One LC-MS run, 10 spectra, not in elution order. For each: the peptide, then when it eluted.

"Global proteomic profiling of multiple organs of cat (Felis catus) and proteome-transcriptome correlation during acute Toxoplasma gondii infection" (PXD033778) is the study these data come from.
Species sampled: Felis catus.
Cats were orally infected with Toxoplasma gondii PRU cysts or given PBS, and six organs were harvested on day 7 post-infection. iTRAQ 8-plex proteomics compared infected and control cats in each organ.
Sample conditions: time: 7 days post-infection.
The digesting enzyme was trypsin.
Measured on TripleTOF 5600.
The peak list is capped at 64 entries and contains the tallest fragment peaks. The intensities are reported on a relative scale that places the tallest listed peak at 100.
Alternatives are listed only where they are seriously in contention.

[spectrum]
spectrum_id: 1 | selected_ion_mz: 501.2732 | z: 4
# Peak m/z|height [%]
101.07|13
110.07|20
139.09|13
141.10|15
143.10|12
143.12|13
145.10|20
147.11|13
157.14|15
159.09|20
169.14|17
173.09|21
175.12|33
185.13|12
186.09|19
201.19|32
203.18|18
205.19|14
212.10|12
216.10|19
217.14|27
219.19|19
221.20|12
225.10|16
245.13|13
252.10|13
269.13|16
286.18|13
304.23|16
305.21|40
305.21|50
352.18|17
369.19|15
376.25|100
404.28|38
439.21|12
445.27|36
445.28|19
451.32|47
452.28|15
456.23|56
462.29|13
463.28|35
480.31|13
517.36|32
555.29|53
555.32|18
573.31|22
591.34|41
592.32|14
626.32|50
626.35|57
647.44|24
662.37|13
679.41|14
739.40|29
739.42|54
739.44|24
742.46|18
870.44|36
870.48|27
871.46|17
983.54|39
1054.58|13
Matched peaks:
376.25 b1
626.35 y6
456.23 y4
739.42 y7
555.29 y5
591.34 b3
305.21 whole tag
983.54 y9
445.27 b2-H2O
463.28 b2
175.12 y1
110.07 imm. H
352.18 y3-NH3
369.19 y3
662.37 b4
101.07 imm. Q
1054.58 y10
439.21 y4-NH3
Top candidate: (+304.21)-ASQAGQTALMLAVSHGR
Confidence in the match: confident, 99%
Recorded at 28.9 min

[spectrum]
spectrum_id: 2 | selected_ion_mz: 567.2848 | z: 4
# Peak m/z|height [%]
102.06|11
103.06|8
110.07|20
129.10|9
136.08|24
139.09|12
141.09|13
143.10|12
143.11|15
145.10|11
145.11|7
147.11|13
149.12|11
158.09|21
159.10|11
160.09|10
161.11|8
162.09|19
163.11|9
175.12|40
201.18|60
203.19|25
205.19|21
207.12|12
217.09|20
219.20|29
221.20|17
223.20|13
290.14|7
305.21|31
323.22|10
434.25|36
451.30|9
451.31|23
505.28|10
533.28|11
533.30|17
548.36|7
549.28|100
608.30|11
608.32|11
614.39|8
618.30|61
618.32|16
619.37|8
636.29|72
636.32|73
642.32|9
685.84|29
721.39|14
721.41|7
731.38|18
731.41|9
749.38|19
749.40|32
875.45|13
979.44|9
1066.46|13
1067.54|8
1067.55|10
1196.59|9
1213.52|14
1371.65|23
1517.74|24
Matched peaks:
549.28 b2
636.32 b3
618.30 b3-H2O
175.12 y1
434.25 b1
749.40 b4
305.21 whole tag
685.84 y9 2+
1517.74 y10
731.38 b4-H2O
608.32 a3
102.06 imm. E
1067.55 y6
642.32 y8 2+
1196.59 y7
290.14 y2
Top candidate: (+304.21)-EDSLFSSEEESK(+304.21)DR
Confidence in the match: confident, 99%
Recorded at 23.0 min

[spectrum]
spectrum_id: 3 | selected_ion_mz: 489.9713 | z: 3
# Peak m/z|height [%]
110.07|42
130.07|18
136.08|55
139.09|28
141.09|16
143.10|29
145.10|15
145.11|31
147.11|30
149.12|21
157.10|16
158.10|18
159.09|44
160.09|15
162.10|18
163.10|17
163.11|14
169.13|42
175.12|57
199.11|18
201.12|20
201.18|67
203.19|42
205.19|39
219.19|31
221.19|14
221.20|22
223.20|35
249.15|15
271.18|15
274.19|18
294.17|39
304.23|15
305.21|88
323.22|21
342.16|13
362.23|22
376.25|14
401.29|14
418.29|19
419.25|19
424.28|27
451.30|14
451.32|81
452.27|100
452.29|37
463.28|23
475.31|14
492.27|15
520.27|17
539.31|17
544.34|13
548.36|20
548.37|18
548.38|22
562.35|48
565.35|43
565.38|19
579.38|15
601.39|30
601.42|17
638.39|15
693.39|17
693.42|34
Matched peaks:
452.27 b1
451.32 y1
562.35 y2-NH3
693.42 b3
424.28 a1
565.38 b2
579.38 y2
Top candidate: (+304.21)-FLQPVQK(+304.21)
Confidence in the match: fairly confident, 95%
Recorded at 25.6 min

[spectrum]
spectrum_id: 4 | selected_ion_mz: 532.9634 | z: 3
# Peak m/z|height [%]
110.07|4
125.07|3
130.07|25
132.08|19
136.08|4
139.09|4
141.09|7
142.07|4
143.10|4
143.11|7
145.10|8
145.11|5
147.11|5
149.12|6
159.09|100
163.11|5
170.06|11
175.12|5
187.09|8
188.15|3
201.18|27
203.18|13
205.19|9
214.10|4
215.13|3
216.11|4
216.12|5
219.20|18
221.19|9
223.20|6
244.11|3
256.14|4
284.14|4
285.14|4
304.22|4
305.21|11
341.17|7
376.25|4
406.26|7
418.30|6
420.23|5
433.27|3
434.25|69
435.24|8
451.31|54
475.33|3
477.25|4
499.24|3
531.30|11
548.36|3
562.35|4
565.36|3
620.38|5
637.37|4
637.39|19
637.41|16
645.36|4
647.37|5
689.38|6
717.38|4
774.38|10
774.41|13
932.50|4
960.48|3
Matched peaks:
159.09 imm. W
434.25 b1
451.31 y1
637.41 y2
774.41 b4
305.21 whole tag
531.30 b2
406.26 a1
689.38 a3
620.38 y2-NH3
717.38 b3
960.48 b5
Top candidate: (+304.21)-EPWGWWK(+304.21)
Confidence in the match: confident, 99%
Recorded at 34.8 min

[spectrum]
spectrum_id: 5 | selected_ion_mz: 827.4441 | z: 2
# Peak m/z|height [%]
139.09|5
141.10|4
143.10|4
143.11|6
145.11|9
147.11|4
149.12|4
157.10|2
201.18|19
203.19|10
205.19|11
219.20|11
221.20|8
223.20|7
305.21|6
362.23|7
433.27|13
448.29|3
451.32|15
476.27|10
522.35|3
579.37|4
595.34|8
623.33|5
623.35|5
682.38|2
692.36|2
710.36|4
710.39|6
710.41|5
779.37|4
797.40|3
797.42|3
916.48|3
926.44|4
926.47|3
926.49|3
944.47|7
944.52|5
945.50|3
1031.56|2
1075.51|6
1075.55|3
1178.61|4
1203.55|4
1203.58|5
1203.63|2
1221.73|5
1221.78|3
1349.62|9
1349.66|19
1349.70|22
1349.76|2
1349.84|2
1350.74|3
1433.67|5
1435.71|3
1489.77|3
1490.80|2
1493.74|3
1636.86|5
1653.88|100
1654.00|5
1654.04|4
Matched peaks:
1653.88 p
451.32 y1
476.27 b2
595.34 a3
944.47 b6
362.23 b1
305.21 whole tag
710.39 b4
1075.51 b7
623.35 b3
1203.58 b8
710.41 y3
944.52 y5
579.37 y2
1178.61 y7
926.49 y5-H2O
797.40 b5
448.29 a2
916.48 a6
926.47 b6-H2O
1031.56 y6
682.38 a4
692.36 b4-H2O
Top candidate: (+304.21)-GNFSSFMQK(+304.21)
Confidence in the match: confident, 99%
Recorded at 27.4 min

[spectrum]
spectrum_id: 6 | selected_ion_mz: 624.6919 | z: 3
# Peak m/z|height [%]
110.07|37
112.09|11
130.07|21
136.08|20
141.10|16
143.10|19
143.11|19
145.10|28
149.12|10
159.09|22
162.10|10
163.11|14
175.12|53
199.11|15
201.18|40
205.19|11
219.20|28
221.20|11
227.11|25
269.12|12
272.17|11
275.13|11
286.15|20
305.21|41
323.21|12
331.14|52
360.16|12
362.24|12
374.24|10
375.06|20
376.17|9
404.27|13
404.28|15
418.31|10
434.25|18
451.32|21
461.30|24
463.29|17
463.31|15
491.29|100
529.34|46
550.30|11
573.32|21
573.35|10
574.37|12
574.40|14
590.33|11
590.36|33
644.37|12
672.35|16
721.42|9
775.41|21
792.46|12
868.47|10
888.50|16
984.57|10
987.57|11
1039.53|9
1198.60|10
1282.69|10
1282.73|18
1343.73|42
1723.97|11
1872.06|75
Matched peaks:
1872.06 p
175.12 y1
529.34 y4
1343.73 b9
305.21 whole tag
590.36 b2
775.41 y6
573.32 b2-NH3
286.15 y2-NH3
434.25 b1
1282.73 y11
888.50 y7
644.37 y5
987.57 y8
112.09 imm. R-NH3
868.47 b5-NH3
984.57 b6
Top candidate: (+304.21)-ERPPTVIMDLIQR
Confidence in the match: confident, 99%
Recorded at 34.1 min

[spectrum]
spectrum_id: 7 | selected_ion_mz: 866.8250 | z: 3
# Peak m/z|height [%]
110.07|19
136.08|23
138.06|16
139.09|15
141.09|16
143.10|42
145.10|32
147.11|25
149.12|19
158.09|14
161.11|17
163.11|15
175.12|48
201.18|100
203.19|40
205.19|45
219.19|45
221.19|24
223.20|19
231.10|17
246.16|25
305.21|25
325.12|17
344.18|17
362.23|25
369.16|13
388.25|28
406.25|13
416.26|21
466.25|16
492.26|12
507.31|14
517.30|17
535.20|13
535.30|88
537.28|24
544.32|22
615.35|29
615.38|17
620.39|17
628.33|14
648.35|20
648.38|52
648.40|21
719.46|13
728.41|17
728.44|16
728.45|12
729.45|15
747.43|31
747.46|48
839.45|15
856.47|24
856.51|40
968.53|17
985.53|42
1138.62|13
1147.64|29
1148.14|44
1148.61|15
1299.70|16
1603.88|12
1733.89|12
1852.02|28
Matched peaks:
535.30 b2
648.38 b3
747.46 b4
175.12 y1
985.53 y9
856.51 y8
615.35 y6
1852.02 y14
246.16 y2
305.21 whole tag
544.32 y5
416.26 y4
517.30 b2-H2O
620.39 a3
968.53 y9-NH3
728.44 y7
729.45 b4-H2O
158.09 y1-NH3
507.31 a2
719.46 a4
1603.88 y12
Top candidate: (+304.21)-TEIVFTGEK(+304.21)EQLAQAVAR
Confidence in the match: confident, 99%
Recorded at 32.4 min

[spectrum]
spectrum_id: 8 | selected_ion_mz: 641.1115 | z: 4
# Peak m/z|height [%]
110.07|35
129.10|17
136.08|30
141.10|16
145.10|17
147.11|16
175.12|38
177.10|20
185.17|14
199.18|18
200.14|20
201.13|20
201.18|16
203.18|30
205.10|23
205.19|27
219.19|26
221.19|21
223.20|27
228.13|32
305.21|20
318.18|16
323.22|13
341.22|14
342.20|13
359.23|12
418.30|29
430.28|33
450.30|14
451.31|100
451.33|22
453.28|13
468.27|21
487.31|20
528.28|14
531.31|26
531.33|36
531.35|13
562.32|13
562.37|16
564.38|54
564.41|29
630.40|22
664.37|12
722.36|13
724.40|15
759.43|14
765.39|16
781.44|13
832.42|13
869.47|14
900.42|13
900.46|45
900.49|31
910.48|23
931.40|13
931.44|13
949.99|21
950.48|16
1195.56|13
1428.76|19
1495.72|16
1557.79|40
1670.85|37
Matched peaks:
451.31 y1
900.46 b12 2+
1557.79 b10
1670.85 b11
136.08 imm. Y
564.41 y2
468.27 b1
949.99 b13 2+
1428.76 b9
342.20 internal-DIL
931.44 b5
Top candidate: (+304.21)-YSNFDILRDELEVVLK(+304.21)
Confidence in the match: confident, 99%
Recorded at 43.9 min

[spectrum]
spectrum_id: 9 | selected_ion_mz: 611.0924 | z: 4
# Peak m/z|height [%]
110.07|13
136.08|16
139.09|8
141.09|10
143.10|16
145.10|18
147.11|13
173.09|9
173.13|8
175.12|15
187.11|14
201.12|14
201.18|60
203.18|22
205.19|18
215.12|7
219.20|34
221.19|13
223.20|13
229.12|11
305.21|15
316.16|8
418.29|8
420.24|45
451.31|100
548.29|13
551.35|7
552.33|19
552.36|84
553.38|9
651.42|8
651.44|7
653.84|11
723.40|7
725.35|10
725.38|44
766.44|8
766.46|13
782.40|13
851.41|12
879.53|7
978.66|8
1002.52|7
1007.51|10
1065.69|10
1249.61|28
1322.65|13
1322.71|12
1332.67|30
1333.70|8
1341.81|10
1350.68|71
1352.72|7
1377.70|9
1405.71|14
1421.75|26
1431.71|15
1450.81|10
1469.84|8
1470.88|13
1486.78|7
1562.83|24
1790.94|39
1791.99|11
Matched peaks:
451.31 y1
552.36 y2
1350.68 b9
420.24 b1
725.38 b10 2+
1790.94 b13
1332.67 b9-H2O
1249.61 b8
1562.83 b11
305.21 whole tag
1431.71 b10-H2O
766.46 y4
548.29 b2
851.41 b5
1007.51 b6
651.44 y3
879.53 y5
Top candidate: (+304.21)-DQTSDRLETVILDVTK(+304.21)
Confidence in the match: confident, 99%
Recorded at 35.4 min

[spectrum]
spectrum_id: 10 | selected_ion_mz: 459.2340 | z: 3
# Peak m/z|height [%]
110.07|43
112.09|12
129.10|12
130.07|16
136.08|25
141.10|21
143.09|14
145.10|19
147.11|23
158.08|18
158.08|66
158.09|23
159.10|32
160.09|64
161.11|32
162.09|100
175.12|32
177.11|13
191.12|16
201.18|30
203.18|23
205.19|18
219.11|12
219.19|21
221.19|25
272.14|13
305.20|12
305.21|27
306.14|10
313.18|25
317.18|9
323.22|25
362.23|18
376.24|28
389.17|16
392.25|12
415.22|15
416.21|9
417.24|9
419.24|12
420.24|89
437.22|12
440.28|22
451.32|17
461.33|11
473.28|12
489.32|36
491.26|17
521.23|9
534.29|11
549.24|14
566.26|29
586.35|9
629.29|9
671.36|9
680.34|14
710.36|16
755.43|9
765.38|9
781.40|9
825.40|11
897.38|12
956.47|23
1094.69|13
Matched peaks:
420.24 b1
175.12 y1
566.26 y4
136.08 imm. Y
158.09 y1-NH3
956.47 y7
549.24 y4-NH3
272.14 y2-H2O
219.11 y3 2+
437.22 y3
392.25 a1
Top candidate: (+304.21)-DAYREFDR
Confidence in the match: fairly confident, 90%
Recorded at 19.2 min